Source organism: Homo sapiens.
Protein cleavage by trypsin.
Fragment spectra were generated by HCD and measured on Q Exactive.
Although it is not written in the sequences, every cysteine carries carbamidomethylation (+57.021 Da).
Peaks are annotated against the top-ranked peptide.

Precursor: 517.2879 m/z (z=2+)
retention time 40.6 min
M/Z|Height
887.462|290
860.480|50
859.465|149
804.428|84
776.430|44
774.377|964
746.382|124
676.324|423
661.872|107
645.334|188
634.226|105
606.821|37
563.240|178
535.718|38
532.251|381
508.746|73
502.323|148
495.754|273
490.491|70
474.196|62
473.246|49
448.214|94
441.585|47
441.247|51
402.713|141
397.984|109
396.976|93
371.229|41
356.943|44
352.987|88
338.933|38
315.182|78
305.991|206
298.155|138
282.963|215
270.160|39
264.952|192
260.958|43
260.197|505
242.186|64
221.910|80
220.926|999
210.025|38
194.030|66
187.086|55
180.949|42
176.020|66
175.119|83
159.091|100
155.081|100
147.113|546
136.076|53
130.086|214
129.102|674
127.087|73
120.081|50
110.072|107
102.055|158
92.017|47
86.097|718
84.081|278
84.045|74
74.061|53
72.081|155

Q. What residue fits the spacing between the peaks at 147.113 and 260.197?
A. A residue mass of 113.084, that of leucine or isoleucine (L/I), matches the observed gap of 113.084.

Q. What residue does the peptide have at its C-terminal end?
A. Lysine (K).

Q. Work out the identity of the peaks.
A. y1 +K (147.11); y2 +L (260.20); y4 +LE (502.32); b4 (532.25); b5 +L (645.33); b6 +E (774.38); b7 +L (887.46); y1-H2O (129.10); y1-NH3 (130.09); y2-H2O (242.19); y3-H2O (371.23); a6 (746.38); a7 (859.47); imm(E-H2O) (84.05); imm(K-NH3) (84.08); imm(L/I) (86.10); imm(E) (102.06); imm(Y) (136.08)

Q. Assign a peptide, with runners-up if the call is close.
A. RYPDLELK, confident, 99%